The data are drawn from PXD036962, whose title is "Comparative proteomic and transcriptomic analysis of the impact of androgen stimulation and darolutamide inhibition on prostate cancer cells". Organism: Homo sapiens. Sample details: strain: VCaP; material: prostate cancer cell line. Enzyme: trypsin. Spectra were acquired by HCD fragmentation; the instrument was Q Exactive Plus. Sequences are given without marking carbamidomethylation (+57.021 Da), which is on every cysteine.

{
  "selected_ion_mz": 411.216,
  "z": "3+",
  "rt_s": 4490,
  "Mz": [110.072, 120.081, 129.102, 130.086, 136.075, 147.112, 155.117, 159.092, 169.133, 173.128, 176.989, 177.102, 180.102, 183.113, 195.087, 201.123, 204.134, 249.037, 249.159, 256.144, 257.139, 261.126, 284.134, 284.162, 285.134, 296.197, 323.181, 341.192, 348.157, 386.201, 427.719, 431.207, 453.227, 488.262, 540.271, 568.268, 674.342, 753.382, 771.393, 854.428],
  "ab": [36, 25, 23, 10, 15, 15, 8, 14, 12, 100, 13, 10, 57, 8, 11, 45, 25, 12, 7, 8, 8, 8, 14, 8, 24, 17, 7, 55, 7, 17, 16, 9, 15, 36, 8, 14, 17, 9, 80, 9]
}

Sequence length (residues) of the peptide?
Its length is 10 residues.

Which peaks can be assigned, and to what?
y1 +K: 147.11
y2 +G: 204.13
y3 +H: 341.19
y4 +F: 488.26
y5 +W: 674.34
y6 +P: 771.39
y6++: 386.20
b2 +LS: 201.12
y1-H2O: 129.10
y1-NH3: 130.09
y3-H2O: 323.18
y7-CH4SO: 854.43
b2-H2O: 183.11
b3-H2O: 296.20
a2: 173.13
int HG: 195.09
int FH-CO: 257.14
int LM(ox): 261.13
int FH: 285.13
int SLM(ox): 348.16
int PWF: 431.21
int PWFH: 568.27
Imm-H: 110.07
Imm-F: 120.08
Imm-W: 159.09

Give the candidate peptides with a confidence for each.
LSLM(ox)PWFHGK 99%